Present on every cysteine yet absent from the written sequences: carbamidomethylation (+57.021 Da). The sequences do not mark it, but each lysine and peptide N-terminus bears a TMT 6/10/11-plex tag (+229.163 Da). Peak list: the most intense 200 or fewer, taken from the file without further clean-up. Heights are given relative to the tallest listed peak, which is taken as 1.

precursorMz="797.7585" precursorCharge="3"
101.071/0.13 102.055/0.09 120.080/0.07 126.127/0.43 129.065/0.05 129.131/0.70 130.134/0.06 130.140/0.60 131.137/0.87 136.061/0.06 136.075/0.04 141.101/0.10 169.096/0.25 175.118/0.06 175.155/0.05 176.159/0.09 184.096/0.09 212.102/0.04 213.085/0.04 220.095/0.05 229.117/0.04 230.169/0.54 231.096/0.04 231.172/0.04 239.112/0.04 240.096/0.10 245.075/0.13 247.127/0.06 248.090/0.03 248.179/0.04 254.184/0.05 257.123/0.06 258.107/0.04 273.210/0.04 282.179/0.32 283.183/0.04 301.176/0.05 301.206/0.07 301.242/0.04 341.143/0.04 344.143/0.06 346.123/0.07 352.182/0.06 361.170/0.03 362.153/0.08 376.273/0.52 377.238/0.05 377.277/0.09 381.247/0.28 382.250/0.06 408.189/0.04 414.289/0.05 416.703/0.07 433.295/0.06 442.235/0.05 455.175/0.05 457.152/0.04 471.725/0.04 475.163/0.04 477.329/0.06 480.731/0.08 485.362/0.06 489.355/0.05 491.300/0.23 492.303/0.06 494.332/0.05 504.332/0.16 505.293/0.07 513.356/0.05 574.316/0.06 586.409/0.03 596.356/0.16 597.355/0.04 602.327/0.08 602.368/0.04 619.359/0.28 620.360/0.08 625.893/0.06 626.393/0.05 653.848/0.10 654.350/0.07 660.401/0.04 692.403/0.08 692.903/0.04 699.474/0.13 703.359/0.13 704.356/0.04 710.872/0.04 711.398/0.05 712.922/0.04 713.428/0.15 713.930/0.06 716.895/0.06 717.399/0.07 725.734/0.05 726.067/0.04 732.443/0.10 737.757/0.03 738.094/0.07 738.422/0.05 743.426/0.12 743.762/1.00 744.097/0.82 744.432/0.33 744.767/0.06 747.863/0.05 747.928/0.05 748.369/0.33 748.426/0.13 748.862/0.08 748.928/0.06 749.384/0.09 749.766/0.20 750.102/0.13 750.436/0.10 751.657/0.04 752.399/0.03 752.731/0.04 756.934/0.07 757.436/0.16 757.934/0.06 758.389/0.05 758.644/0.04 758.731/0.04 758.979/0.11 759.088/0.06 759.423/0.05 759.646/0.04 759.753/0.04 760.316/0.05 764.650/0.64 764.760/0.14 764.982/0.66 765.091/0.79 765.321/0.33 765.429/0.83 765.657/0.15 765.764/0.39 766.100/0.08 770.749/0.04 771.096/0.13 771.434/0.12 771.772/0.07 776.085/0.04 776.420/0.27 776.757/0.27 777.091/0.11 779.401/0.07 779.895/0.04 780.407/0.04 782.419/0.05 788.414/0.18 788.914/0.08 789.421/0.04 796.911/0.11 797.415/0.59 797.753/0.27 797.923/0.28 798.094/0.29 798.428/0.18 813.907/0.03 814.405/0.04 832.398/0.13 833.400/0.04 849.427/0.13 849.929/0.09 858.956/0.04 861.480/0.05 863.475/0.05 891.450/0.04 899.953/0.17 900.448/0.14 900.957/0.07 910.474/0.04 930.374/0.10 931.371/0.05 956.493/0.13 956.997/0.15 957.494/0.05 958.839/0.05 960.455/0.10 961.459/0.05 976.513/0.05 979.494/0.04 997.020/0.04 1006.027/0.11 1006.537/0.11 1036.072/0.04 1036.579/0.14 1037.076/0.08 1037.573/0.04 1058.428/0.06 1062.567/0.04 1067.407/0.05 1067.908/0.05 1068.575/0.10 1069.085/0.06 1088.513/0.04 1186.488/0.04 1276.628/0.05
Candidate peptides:
1) ALVM(ox)KPAES(ph)QYDAGK: 99%
Modifications: oxidation on M4 and phosphorylation on S9
Elemental formula: C94[13C]12H175N21[15N]3O33PS
Precursor error: +0.5 ppm
Protein match: Pyruvate:ferredoxin oxidoreductase (CA_C2229, Q97GY6)
Species: Clostridium acetobutylicum
Order taken from the database: M4-S9
Interpreted peaks:
101.071  imm Q
102.055  imm E
126.127  reporter ion
129.131  reporter ion
130.134  reporter ion
130.140  reporter ion
131.137  reporter ion
136.075  imm Y
230.169  tag ion
231.172  tag ion isotope
273.210  a1
301.176  y4-H2O++
301.206  b1
376.273  y1
377.277  y1 isotope
414.289  b2
433.295  y2
485.362  a3
504.332  y3
513.356  b3
602.327  y4-NH3
619.359  y4
620.360  y4 isotope
692.403  b9-H3PO4++
692.903  b9-H3PO4++ isotope
765.091  p-H3PO4+++
765.429  p-H3PO4+++ isotope
765.764  p-H3PO4+++ 2nd isotope
766.100  p-H3PO4+++ 3rd isotope
776.420  p-CH4SO+++
776.757  p-CH4SO+++ isotope
777.091  p-CH4SO+++ 2nd isotope
782.419  y5
797.753  p+++
798.094  p+++ isotope
798.428  p+++ 2nd isotope
910.474  y6
979.494  y7-H3PO4
1276.628  y10-H3PO4

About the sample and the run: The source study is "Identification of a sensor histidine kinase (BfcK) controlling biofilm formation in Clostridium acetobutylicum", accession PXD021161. The biological material was derived from Clostridium acetobutylicum. Recorded for this sample: medium: P2 fermentation medium. The peptides result from digestion with trypsin. How were the spectra acquired? On Q Exactive, using HCD.